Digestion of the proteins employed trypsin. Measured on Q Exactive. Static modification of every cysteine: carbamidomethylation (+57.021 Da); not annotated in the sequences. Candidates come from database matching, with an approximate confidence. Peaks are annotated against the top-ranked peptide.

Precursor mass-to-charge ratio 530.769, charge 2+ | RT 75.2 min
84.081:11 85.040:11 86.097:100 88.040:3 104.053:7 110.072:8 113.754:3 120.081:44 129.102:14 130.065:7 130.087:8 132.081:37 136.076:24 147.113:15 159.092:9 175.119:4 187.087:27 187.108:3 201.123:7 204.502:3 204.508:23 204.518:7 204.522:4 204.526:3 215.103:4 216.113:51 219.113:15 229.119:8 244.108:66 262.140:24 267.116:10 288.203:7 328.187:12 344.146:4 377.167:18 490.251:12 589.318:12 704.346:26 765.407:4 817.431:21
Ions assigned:
* 147.113 = y1
* 262.140 = y2
* 377.167 = y3
* 490.251 = y4
* 589.318 = y5
* 704.346 = y6
* 817.431 = y7
* 244.108 = b2
* 129.102 = y1-H2O
* 130.087 = y1-NH3
* 216.113 = a2
* 187.108 = int. DV-CO
* 201.123 = int. ID-CO
* 215.103 = int. DV
* 229.119 = int. ID
* 328.187 = int. IDV
* 344.146 = int. IDD
* 84.081 = imm K-NH3
* 86.097 = imm L/I
* 88.040 = imm D
* 159.092 = imm W
Putative IDs:
  GWIDVIDDK: very strong
Calculated mass: 1059.5237 Da
Explained intensity: 63%
Bonds covered: 7 of 8
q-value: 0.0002
Neutral mass: 1059.523 Da